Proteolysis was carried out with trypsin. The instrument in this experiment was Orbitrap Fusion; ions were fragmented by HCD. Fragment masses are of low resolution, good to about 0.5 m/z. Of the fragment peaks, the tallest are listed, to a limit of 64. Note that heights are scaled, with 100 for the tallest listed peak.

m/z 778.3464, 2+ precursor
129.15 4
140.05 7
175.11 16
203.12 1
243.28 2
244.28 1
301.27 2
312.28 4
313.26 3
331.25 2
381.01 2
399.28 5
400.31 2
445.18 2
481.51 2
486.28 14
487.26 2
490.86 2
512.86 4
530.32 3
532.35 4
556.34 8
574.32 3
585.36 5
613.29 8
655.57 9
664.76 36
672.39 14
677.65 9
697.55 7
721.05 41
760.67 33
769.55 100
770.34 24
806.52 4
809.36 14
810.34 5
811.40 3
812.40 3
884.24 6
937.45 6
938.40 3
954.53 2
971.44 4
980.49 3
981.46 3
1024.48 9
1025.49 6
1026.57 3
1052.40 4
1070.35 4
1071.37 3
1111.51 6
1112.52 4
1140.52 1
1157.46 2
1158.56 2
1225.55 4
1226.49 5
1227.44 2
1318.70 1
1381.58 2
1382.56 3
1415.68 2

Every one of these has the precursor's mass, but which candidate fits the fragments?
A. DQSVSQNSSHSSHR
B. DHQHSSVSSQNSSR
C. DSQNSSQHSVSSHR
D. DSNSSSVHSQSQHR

Option C. A count of matched b and y ions gives 12 for A, 4 for B, 25 for C and 8 for D.

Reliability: firm
Labelled peaks:
y1 or a2 175.11
b2 203.12
y2 312.28
y3 399.28
y3 iso1 400.31
b4 445.18
y4 486.28
y4 iso1 487.26
y9^2 512.86
y10^2 556.34
y5 585.36
y11^2 613.29
y6 672.39
y12^2 677.65
y13^2 721.05
prec-H2O^2 769.55
y7 809.36
y7 iso1 810.34
b8 884.24
y8 937.45
y8 iso1 938.40
b9 971.44
y9 1024.48
y9 iso1 1025.49
b10-H2O 1052.40
b10 1070.35
b10 iso1 1071.37
y10 1111.51
y10 iso1 1112.52
b11-NH3 1140.52
b11 1157.46
y11 1225.55
b12-H2O 1226.49
b13 1381.58